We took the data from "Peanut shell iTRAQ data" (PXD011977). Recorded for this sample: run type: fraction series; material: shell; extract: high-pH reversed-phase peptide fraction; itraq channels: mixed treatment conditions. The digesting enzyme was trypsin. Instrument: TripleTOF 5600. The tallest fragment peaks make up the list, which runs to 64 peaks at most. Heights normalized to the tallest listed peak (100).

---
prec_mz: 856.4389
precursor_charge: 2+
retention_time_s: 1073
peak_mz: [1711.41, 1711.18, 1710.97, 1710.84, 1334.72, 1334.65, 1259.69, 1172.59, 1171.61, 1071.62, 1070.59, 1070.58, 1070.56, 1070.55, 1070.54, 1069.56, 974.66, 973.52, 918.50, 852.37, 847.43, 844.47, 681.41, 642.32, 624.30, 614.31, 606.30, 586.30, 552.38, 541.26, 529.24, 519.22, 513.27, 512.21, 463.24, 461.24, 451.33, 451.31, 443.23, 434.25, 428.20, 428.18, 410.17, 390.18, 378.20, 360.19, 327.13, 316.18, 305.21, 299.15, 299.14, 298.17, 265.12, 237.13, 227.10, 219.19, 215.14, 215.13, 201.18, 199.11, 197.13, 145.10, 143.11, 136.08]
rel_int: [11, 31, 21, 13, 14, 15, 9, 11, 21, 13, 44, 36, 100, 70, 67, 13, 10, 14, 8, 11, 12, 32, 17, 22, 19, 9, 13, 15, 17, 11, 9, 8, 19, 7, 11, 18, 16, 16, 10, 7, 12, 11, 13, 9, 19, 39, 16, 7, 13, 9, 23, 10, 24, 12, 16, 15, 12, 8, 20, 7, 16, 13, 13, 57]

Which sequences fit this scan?
LTYYTPEYETK(+304.21)
Probability: 99%
Competing matches: none found

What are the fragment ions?
1070.56 = y(6), 136.08 = immonium Y, 360.19 = b(3)-H2O, 844.47 = y(4), 642.32 = b(5), 1171.61 = y(7), 378.20 = b(3), 513.27 = a(4), 624.30 = b(5)-H2O, 552.38 = y(2), 681.41 = y(3), 197.13 = b(2)-H2O, 586.30 = y(7)++, 973.52 = y(5), 305.21 = cleaved tag, 847.43 = precursor-H2O++, 541.26 = b(4)

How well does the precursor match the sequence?
The calculated value is m/z 856.4402, and the resulting error is -1.6 ppm.

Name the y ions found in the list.
y2, y3, y4, y5, y6 and y7.